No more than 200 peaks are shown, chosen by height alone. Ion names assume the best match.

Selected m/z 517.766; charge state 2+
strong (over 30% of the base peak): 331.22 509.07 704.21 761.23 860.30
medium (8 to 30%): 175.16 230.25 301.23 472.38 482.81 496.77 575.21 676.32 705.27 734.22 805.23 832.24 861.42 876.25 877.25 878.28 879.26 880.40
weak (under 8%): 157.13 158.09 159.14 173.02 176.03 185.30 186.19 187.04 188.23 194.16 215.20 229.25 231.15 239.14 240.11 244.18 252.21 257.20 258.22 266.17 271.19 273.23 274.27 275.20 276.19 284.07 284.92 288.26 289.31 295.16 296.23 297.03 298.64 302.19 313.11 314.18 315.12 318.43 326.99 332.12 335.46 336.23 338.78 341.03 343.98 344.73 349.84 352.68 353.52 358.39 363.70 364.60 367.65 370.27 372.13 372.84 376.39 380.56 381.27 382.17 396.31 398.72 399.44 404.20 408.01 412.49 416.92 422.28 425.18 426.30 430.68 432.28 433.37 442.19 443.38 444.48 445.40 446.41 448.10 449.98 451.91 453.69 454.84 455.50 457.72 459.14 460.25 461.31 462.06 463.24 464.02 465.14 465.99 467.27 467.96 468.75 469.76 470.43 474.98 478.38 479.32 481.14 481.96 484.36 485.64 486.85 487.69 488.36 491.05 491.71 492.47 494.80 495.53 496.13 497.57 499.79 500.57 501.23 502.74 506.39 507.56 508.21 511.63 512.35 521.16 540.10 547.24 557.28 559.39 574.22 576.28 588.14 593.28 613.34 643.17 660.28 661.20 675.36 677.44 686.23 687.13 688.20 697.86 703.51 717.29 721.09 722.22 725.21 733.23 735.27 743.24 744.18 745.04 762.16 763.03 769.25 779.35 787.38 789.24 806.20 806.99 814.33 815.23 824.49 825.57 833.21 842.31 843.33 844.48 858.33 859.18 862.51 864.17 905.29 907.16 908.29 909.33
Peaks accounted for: {"175.16": "y1", "331.22": "y3", "460.25": "y4", "574.22": "y5", "734.22": "y6", "301.23": "b1", "461.31": "b2", "575.21": "b3", "704.21": "b4", "761.23": "b5", "860.30": "b6", "158.09": "y1-17", "314.18": "y3-17", "743.24": "b5-18", "842.31": "b6-18", "843.33": "b6-17", "273.23": "a1", "509.07": "parent-18^2", "576.28": "b3 13C", "705.27": "b4 13C", "735.27": "y6 13C", "762.16": "b5 13C", "844.48": "b6-17 13C", "861.42": "b6 13C"}
Ranking:
#1 [TMT6plex]-AC[Carbamidomethyl]NEGVR 99%
Formula: C38[13C]4H72N13[15N]O14S | Observed mass: 1033.517 Da

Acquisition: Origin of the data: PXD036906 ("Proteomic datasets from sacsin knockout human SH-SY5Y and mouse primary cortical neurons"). Taxonomy: Mus musculus. Digestion protease: trypsin. The fragmentation method was CID. Fragments were measured at unit resolution, so match them within 0.5 m/z.